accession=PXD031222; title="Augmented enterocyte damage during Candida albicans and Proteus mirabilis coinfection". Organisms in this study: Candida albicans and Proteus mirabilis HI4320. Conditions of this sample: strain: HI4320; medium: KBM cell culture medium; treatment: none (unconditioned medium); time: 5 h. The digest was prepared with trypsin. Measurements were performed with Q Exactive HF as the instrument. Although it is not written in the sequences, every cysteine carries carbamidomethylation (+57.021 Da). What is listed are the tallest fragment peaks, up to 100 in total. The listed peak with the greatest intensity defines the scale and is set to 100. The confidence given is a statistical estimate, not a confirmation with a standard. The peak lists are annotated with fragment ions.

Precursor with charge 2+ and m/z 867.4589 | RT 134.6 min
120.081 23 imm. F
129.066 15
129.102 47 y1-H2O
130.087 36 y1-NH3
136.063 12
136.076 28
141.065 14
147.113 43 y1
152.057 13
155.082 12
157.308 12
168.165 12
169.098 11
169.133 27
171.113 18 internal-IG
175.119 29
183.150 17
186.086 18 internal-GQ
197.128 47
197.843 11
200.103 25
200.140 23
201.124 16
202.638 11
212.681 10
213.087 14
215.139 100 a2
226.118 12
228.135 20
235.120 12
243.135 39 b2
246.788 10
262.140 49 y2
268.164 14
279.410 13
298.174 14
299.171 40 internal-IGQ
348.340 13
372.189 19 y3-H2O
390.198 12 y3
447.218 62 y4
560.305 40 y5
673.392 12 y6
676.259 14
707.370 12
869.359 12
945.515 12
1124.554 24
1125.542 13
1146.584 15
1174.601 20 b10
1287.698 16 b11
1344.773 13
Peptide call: EIASELDRFIIGQDK (0.99)
Elemental formula: C76H124N20O26 | Calculated monoisotopic mass: 1732.8996 Da | Error: +2.1 ppm | Backbone bonds with an ion: 7 of 14 | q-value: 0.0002 | Taxon: Proteus mirabilis | Order not fixed by the main ion series: E1-I2, A3-F9